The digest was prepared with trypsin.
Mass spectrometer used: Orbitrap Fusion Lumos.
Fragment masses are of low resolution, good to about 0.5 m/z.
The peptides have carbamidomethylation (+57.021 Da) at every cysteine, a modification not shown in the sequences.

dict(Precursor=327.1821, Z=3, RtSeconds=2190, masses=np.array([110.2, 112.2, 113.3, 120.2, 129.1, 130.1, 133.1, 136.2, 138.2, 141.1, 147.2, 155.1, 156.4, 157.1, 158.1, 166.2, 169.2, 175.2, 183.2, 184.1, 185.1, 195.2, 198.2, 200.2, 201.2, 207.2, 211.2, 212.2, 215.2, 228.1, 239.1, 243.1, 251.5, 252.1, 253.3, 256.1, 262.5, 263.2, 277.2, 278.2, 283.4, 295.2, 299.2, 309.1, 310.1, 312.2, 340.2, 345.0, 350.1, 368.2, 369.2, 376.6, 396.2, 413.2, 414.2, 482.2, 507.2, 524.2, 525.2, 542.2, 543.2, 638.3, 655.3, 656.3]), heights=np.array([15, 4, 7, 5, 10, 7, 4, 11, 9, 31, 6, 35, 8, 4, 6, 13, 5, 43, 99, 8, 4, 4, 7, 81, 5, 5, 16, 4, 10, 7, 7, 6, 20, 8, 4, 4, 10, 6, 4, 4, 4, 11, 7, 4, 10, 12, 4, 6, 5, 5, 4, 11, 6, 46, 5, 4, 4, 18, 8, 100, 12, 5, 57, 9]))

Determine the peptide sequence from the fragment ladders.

The neutral mass calculated from the precursor m/z 327.1821 and charge 3+ is 978.524 Da.

y-ion ladder, read starting at the C-terminus, from H2O plus a proton (19.018):
y1 175.2: +156.2 = R
y2 312.2: +137.0 = H
y3 413.2: +101.0 = T
y4 542.2: +129.0 = E
y5 655.3: +113.1 = L/I
The whole peptide (MH+) lies 324.2 above the last y ion, matching unidentified residues

Sequence with mass gaps: [gap 324.2]LETHR. Leu and Ile weigh the same, so both are written L.

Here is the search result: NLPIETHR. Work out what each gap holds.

Gap 324.2 -> NLP (324.180)
The peptide's calculated mass is 978.525 Da.

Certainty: 0.99
Annotation: 542.2 -> y4+, 200.2 -> a2+, 655.3 -> y5+, 413.2 -> y3+, 175.2 -> y1+, 251.5 -> y6+++, 524.2 -> y4-H2O+, 110.2 -> immonium H, 543.2 -> y4+ M+1, 312.2 -> y2+, 376.6 -> y6++, 295.2 -> y2-NH3+, 656.3 -> y5+ M+1, 525.2 -> y4-H2O+ M+1, 228.1 -> b2+, 414.2 -> y3+ M+1